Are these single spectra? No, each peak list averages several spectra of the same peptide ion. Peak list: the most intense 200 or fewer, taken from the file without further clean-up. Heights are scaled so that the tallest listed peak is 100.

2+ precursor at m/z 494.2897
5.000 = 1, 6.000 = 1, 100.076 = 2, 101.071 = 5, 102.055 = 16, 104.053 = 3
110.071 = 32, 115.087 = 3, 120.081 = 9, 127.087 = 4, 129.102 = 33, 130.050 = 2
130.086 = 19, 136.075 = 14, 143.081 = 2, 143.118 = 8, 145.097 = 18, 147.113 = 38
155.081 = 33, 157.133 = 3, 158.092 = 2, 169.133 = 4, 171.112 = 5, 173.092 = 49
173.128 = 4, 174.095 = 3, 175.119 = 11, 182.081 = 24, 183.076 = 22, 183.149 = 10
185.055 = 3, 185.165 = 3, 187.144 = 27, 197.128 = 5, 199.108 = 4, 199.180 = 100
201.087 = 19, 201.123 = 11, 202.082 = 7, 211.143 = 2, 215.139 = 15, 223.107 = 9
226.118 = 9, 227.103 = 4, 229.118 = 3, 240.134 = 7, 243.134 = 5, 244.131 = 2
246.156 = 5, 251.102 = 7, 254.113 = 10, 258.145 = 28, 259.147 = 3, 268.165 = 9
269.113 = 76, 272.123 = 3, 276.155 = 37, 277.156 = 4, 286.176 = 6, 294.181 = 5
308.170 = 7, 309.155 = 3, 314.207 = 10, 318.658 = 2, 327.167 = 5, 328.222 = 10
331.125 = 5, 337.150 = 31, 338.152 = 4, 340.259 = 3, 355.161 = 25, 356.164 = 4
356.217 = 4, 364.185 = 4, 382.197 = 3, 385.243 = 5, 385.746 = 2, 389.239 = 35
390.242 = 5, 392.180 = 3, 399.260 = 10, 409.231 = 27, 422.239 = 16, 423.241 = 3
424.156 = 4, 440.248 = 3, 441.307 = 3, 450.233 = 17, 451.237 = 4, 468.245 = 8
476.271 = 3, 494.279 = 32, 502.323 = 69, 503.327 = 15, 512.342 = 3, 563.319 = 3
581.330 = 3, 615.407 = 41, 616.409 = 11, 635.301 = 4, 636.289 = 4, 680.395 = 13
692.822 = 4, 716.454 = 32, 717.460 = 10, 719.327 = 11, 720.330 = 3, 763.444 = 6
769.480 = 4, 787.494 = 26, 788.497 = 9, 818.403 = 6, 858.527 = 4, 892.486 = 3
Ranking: {"EAATILIEK": "99%"}
PTMs: none
Residues whose order the peaks leave open: none
Marked peaks:
a1	102.055
y1-H2O	129.102
y1-NH3	130.086
y1	147.113
a2	173.092
a2+i	174.095
b2-H2O	183.076
b2	201.087
a3	244.131
b3-H2O	254.113
y2-H2O	258.145
y2-H2O+i	259.147
internal ATI-H2O	268.165
b3	272.123
y2	276.155
y2+i	277.156
internal ATI	286.176
internal TIL	328.222
internal ILI	340.259
b4-H2O	355.161
b4-H2O+i	356.164
internal LIE	356.217
y7-H2O^2	385.243
y7-H2O^2+i	385.746
y3	389.239
y3+i	390.242
internal ATIL	399.260
internal TILI	441.307
b5-H2O	468.245
y4	502.323
y4+i	503.327
b6-H2O	581.330
y5	615.407
y5+i	616.409
y6	716.454
y6+i	717.460
y7-H2O	769.480
y7	787.494
y7+i	788.497
y8	858.527

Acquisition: The biological material was derived from Escherichia coli. Fragmentation method: HCD.